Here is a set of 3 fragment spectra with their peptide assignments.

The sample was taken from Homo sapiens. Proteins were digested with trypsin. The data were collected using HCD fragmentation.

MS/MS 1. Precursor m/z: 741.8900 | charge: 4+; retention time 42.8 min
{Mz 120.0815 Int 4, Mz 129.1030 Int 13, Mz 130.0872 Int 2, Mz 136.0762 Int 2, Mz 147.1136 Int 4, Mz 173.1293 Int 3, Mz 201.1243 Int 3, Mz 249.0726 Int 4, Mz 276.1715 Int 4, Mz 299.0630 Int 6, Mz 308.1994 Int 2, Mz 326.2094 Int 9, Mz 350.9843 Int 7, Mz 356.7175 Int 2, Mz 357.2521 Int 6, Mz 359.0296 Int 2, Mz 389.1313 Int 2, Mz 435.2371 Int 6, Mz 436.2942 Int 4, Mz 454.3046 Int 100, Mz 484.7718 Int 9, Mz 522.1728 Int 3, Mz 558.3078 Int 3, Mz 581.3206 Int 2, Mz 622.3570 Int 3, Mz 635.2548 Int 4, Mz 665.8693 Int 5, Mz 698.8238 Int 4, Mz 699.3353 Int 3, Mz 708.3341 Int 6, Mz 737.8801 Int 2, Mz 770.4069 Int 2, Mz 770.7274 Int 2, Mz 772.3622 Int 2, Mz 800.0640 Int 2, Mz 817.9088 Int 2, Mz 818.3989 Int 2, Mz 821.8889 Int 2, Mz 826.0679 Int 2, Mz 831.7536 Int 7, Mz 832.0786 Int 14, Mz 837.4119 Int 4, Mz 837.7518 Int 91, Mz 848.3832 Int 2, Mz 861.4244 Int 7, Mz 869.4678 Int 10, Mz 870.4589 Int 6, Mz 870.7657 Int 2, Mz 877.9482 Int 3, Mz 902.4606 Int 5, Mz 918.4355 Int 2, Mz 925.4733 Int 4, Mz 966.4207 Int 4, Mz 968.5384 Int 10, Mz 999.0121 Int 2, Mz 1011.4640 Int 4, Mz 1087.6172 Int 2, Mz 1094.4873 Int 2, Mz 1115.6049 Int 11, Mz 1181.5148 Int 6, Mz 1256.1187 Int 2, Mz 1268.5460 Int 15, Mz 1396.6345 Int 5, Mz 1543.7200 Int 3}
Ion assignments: 147.1136 is y1, 357.2521 is y3, 454.3046 is y4, 581.3206 is y10++, 817.9088 is y14++, 861.4244 is y15++, 925.4733 is y16++, 999.0121 is y17++, 869.4678 is b7, 435.2371 is b7++, 968.5384 is b8, 484.7718 is b8++, 1115.6049 is b9, 558.3078 is b9++, 622.3570 is b10++, 665.8693 is b11++, 902.4606 is b15++, 1256.1187 is b21++, 837.7518 is b21+++, 129.1030 is y1-H2O, 130.0872 is y1-NH3, 436.2942 is y4-H2O, 1087.6172 is a9, 276.1715 is int. FK, 308.1994 is int. PPL, 120.0815 is imm(F), 136.0762 is imm(Y)
Possible sequences:
- IGHRYIEVFKSSQEEVRSYSDPPLK	0.90
Share of listed intensity explained: 68%; Bond coverage: 9 of 24; Protein's organism: Homo sapiens; Observed mass: 2963.531 Da

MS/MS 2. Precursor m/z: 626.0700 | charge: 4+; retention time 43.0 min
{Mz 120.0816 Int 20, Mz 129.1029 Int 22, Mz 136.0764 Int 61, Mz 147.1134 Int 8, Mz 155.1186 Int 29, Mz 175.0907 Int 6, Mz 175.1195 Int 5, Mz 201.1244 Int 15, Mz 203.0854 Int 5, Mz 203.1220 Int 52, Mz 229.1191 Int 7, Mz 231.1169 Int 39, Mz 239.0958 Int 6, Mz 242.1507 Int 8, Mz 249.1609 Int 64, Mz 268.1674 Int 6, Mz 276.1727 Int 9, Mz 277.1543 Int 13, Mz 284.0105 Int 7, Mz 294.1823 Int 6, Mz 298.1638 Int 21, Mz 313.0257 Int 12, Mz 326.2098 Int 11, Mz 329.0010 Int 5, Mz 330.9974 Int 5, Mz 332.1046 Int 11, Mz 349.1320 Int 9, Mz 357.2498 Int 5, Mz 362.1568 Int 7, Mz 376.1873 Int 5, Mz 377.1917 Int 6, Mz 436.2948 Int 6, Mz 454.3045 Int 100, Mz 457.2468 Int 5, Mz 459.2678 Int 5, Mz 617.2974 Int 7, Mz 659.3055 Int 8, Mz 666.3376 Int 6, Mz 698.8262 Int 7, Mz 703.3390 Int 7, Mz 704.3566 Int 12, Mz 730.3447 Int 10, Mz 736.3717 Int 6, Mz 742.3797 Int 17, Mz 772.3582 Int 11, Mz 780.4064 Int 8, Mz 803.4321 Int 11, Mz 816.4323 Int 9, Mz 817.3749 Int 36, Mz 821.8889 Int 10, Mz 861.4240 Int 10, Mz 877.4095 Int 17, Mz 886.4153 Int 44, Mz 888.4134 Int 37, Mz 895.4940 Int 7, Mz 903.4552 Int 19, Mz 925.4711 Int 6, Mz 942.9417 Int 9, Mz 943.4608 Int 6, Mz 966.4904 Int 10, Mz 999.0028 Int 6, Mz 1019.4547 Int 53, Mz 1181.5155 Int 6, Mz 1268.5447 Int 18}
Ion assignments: 147.1134 is y1, 357.2498 is y3, 454.3045 is y4, 861.4240 is y15++, 925.4711 is y16++, 999.0028 is y17++, 666.3376 is y17+++, 742.3797 is y19+++, 277.1543 is b2, 129.1029 is y1-H2O, 436.2948 is y4-H2O, 249.1609 is a2, 376.1873 is int. EVF, 120.0816 is imm(F), 136.0764 is imm(Y)
Possible sequences:
- YIEVFKSSQEEVRSYSDPPLK	0.90
Share of listed intensity explained: 34%; Bond coverage: 7 of 20; Protein's organism: Homo sapiens; Observed mass: 2500.251 Da

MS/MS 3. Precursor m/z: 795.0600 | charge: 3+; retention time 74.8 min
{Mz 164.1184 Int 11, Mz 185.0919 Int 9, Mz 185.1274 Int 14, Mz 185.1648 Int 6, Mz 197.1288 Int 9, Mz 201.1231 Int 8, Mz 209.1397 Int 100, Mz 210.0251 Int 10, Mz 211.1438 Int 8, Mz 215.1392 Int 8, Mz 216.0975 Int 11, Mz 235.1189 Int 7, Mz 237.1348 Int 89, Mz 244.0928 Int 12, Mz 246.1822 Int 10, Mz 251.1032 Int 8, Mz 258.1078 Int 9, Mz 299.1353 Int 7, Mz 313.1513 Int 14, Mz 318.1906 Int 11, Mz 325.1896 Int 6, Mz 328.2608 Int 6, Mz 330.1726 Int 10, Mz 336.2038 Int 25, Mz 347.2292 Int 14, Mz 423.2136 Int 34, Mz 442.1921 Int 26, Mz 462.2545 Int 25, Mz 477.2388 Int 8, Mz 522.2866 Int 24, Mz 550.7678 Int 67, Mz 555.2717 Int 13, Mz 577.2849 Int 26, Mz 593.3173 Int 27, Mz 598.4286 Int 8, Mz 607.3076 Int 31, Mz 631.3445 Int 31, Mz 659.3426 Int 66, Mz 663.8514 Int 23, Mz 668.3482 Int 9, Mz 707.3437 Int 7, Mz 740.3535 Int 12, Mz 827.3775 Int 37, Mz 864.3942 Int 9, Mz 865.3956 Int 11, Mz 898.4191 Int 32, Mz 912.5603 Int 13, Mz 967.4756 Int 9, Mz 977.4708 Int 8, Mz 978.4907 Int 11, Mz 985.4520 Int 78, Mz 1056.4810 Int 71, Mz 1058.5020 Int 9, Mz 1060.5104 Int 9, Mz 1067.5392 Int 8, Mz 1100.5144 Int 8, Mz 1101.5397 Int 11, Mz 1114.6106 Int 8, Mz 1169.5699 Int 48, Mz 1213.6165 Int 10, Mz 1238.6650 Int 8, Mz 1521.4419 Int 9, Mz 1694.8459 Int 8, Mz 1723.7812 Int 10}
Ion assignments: 246.1822 is y2, 347.2292 is y3, 462.2545 is y4, 577.2849 is y5, 740.3535 is y6, 827.3775 is y7, 898.4191 is y8, 985.4520 is y9, 1056.4810 is y10, 1169.5699 is y11, 237.1348 is b2, 336.2038 is b3, 522.2866 is b4, 659.3426 is b5, 330.1726 is b5++, 1100.5144 is b9, 550.7678 is b9++, 1213.6165 is b10, 607.3076 is b10++, 663.8514 is b11++, 318.1906 is b3-H2O, 477.2388 is b8-H2O++, 1060.5104 is b19-NH3++, 209.1397 is a2, 631.3445 is a5, 185.0919 is int. PS, 185.1274 is int. LA, 201.1231 is int. TV, 216.0975 is int. SQ, 235.1189 is int. HP, 251.1032 is int. SY, 258.1078 is int. QE, 313.1513 is int. PSQ, 423.2136 is int. VWH, 442.1921 is int. PSQE
Possible sequences:
- HVVWHPSQELLASASYDDTVK as its M+1 isotope	0.90
Share of listed intensity explained: 78%; Bond coverage: 15 of 20; Protein's organism: Homo sapiens; Observed mass: 2382.158 Da (M+1 peak)